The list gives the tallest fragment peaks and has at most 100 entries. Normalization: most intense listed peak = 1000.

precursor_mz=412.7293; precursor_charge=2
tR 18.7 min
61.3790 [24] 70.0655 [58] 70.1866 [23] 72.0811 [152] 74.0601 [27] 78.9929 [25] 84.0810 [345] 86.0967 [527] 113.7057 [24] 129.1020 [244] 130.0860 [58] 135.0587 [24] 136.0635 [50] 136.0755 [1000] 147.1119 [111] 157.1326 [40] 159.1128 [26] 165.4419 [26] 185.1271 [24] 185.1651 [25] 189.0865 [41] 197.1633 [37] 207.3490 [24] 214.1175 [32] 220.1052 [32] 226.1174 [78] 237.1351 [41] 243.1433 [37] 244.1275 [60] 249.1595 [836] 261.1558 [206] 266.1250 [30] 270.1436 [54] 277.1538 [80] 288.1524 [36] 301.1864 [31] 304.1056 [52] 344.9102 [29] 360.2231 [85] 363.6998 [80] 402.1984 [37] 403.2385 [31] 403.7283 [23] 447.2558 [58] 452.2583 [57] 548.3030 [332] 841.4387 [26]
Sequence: YITSVNK (secure)
Mods: none
Precursor mass error: +0.1 ppm
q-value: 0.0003
Neutral mass: 823.444 Da
What each peak is:
m/z 72.0811: Imm-V
m/z 74.0601: Imm-T
m/z 84.0810: Imm-K-NH3
m/z 86.0967: Imm-L/I
m/z 129.1020: y1-H2O
m/z 130.0860: y1-NH3
m/z 136.0755: Imm-Y
m/z 147.1119: y1
m/z 189.0865: internal-TS
m/z 214.1175: internal-VN
m/z 243.1433: y2-H2O
m/z 244.1275: y2-NH3
m/z 249.1595: a2
m/z 261.1558: y2
m/z 270.1436: internal-TSV-H2O
m/z 277.1538: b2
m/z 288.1524: internal-TSV
m/z 360.2231: y3
m/z 402.1984: internal-TSVN
m/z 447.2558: y4
m/z 548.3030: y5

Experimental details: Sample source (organism): Maribacter sp. MAR_2009_72. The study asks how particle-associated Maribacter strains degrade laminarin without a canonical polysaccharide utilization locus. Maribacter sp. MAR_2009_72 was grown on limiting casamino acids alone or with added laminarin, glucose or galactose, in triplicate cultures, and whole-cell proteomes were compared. Sample conditions: strain: MAR_2009_72 (DSM 29384); material: cells; medium: HaHa_100V with 0.3 g/L casamino acids; treatment: galactose; dose: 2 g/L; time: harvest at OD600 0.25. Proteins were subjected to digestion with trypsin. Spectra were acquired by HCD fragmentation; the instrument was Q Exactive HF.